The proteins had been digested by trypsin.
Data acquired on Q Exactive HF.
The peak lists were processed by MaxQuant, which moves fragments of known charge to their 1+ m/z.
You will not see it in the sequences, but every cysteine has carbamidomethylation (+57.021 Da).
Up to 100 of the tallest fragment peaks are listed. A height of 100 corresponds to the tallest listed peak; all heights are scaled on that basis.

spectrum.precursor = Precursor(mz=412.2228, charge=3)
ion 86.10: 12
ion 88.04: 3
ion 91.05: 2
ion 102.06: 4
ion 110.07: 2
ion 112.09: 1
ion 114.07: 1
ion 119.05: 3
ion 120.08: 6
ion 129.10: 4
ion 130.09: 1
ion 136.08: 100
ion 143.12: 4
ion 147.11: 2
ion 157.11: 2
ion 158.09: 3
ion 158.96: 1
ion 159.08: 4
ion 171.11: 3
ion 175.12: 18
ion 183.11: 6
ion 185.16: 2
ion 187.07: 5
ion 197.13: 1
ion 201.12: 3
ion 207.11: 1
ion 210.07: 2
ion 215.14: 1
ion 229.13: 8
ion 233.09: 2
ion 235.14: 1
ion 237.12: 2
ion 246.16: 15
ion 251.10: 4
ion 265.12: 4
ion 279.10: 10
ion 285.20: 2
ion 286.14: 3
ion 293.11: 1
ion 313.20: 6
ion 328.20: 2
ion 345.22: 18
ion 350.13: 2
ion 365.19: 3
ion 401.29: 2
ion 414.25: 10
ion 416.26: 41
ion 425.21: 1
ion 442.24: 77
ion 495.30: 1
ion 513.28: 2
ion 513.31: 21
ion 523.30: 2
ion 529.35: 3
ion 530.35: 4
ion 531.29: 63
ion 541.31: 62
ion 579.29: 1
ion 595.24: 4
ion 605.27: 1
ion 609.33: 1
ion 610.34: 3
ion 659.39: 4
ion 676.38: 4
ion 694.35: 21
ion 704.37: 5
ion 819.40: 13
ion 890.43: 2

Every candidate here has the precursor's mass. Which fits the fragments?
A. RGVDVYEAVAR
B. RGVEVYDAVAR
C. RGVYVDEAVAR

RGVEVYDAVAR, candidate B. Number of matched b and y ions: 8 for A, 12 for B and 8 for C.

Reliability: 99%
Ion assignments: imm. D = 88.04, imm. E = 102.06, imm. R-NH3 = 112.09, imm. Y = 136.08, int. AV-CO = 143.12, y1-H2O = 157.11, y1-NH3 = 158.09, int. DA-CO = 159.08, int. AV = 171.11, y1 = 175.12, int. DA = 187.07, y2-NH3 = 229.13, y2 = 246.16, int. YD-CO = 251.10, int. YD = 279.10, a3 = 285.20, int. GVE = 286.14, b3 = 313.20, y3-NH3 = 328.20, y3 = 345.22, int. YDA = 350.13, a4 = 414.25, y4 = 416.26, b4-NH3 = 425.21, b4 = 442.24, y5-H2O = 513.28, a5 = 513.31, b5-H2O = 523.30, y5 = 531.29, b5 = 541.31, a6 = 676.38, y6 = 694.35, b6 = 704.37, b7 = 819.40, b8 = 890.43